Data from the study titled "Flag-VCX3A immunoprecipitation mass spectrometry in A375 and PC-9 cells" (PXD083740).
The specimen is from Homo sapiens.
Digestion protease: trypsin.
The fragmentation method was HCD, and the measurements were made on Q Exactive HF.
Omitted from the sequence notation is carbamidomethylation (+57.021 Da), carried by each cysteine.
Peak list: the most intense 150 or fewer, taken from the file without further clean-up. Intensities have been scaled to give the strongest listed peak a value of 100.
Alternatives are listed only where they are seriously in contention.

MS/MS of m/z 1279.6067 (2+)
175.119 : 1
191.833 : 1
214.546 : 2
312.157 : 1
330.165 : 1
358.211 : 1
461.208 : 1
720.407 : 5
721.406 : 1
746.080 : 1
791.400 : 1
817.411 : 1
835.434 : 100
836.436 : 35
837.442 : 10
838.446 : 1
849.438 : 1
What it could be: unassigned
Observed mass: 2557.199 Da